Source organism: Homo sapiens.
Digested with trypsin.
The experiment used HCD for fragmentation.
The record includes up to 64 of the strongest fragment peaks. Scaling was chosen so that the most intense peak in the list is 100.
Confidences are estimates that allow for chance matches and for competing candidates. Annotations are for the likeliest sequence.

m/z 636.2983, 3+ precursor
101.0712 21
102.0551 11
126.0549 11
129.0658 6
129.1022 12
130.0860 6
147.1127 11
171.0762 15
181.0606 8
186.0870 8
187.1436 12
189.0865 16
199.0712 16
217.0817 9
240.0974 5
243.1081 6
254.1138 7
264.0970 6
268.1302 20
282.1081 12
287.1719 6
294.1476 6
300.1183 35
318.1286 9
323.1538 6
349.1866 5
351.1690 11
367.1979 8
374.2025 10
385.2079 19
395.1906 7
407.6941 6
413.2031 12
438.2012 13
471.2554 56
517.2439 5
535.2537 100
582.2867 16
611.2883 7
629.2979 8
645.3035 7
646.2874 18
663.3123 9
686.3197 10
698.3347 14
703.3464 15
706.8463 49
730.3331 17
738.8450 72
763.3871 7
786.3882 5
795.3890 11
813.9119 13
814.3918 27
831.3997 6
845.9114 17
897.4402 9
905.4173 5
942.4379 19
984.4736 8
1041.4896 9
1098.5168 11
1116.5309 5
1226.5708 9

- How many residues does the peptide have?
  Length: 19 residues.

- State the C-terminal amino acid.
  K = lysine.

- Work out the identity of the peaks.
  147.1127 -> y1; 294.1476 -> y2; 351.1690 -> y3; 438.2012 -> y4; 535.2537 -> y5; 268.1302 -> y5 2+; 663.3123 -> y6; 905.4173 -> y9; 738.8450 -> y15 2+; 795.3890 -> y16 2+; 845.9114 -> y17 2+; 217.0817 -> b2; 318.1286 -> b3; 1116.5309 -> b12; 129.1022 -> y1-H2O; 130.0860 -> y1-NH3; 287.1719 -> y3-CH4SO; 374.2025 -> y4-CH4SO; 471.2554 -> y5-CH4SO; 517.2439 -> y5-H2O; 645.3035 -> y6-H2O; 646.2874 -> y6-NH3; 323.1538 -> y6-H2O 2+; 706.8463 -> y15-CH4SO 2+; 730.3331 -> y15-NH3 2+; 763.3871 -> y16-CH4SO 2+; 786.3882 -> y16-H2O 2+; 813.9119 -> y17-CH4SO 2+; 199.0712 -> b2-H2O; 300.1183 -> b3-H2O; 413.2031 -> b4-H2O; 897.4402 -> b9-H2O; 984.4736 -> b10-H2O; 1041.4896 -> b11-H2O; 1098.5168 -> b12-H2O; 1226.5708 -> b13-H2O; 102.0551 -> a1; 189.0865 -> a2; 186.0870 -> int. GQ; 243.1081 -> int. GGQ; 101.0712 -> Imm-Q

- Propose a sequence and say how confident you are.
  - ESTLPRSGSSGGQQPSGM[Oxidation]K 90%

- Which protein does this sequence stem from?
  MICOS complex subunit MIC25 (CHCHD6, Q9BRQ6), residues 66 to 84.

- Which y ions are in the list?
  y1, y2, y3, y4, y5, y6, y9, y15, y16 and y17.

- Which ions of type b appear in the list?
  b2, b3 and b12.